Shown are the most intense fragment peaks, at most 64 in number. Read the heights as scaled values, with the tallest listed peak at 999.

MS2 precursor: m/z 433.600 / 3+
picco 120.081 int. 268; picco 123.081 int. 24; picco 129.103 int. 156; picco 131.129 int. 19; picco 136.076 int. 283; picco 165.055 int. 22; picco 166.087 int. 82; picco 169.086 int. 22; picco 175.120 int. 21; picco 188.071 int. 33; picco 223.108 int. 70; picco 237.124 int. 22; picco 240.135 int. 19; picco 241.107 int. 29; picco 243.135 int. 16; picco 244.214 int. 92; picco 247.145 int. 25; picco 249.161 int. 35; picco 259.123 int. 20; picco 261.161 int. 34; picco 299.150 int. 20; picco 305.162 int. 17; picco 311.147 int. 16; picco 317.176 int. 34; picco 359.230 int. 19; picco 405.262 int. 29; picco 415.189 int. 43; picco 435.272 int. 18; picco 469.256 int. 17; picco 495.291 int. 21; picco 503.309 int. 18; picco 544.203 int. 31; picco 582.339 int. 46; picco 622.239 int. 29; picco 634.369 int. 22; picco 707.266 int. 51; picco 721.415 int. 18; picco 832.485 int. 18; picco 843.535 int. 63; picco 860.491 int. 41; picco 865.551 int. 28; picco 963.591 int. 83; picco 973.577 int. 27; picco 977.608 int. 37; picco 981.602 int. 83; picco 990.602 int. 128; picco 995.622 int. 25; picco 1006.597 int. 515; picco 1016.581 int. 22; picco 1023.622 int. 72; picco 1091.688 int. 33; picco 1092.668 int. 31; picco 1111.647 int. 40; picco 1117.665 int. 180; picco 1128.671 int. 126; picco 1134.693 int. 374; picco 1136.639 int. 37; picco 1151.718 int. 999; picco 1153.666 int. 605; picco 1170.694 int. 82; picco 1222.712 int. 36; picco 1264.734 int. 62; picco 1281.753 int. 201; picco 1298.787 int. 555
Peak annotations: 166.087 y1, 469.256 y3, 582.339 y4, 1170.694 y8, 359.230 b5 2+, 977.608 b7, 305.162 y2-NH3, 721.415 y5-NH3, 990.602 y7-NH3, 1153.666 y8-NH3, 1298.787 p, 120.081 immonium F, 136.076 immonium Y
Likeliest peptide: KYLRRLFRF [firm, 99%]
Mods: none; Molecular formula: C63H99N19O11; Intensity explained: 35%; From protein: Protein unc-50 homolog (UNC50, Q53HI1); Protein positions: 33-41; Protein's organism: Homo sapiens; Measured neutral mass: 1297.778 Da; Stretches of unproven order: Y2-R5

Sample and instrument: Sample species: Homo sapiens. Conditions of this sample: material: lung tumor tissue; clinical group: non-small cell lung carcinoma; extract: MHC class I immunoprecipitation (W6/32), eluted peptides. Enzyme field: none; sample not digested. Run on orbitrap.